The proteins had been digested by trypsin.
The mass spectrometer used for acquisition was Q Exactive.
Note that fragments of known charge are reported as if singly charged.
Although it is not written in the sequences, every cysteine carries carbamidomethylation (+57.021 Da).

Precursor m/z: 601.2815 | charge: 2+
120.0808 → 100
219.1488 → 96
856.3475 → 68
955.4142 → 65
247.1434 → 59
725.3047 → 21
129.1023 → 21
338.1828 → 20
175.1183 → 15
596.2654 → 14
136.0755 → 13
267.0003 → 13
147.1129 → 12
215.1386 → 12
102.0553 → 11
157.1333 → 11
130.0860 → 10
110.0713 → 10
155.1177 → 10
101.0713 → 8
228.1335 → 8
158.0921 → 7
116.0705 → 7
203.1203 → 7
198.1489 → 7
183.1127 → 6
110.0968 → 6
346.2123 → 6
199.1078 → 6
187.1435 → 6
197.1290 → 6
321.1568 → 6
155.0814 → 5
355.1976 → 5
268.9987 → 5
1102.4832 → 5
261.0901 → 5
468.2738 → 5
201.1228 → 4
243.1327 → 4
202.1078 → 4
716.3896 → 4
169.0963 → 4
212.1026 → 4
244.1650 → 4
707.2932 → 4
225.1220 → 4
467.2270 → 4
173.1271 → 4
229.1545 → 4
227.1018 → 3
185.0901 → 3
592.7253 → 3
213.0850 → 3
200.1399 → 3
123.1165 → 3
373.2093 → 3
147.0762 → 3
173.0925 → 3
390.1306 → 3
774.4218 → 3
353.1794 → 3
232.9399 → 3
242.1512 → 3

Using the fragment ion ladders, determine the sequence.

The uncharged mass of the precursor at m/z 601.2815 (2+) is 1200.548 Da.

y ions read from the C-terminal end; the starting point is water plus a proton (19.018):
y1 175.1183: +156.1005 = R
y2 338.1828: +163.0645 = Y
y3 467.2270: +129.0442 = E
y4 596.2654: +129.0384 = E
y5 725.3047: +129.0393 = E
y6 856.3475: +131.0428 = M
y7 955.4142: +99.0667 = V
y8 1102.4832: +147.0690 = F
MH+ - last y ion: 99.07 = V

The b series goes from the N-terminus, and its starting value is a proton (1.007):
b2 247.1434: +246.1361 = possibly F + V
b3 346.2123: +99.0689 = V

With a calculated mass of 1200.549 Da, VFVMEEEYR is the matched peptide.

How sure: confident, 99%
Peak assignments: immonium F 120.08; a_2 219.15; y_6 856.35; y_7 955.41; b_2 247.14; y_5 725.30; y_2 338.18; y_1 175.12; y_4 596.27; immonium Y 136.08; immonium E 102.06; y_1-NH3 158.09; b_3 346.21; y_2-NH3 321.16; y_8 1102.48; ME internal 261.09; y_5-H2O 707.29; y_3 467.23; MEE internal 390.13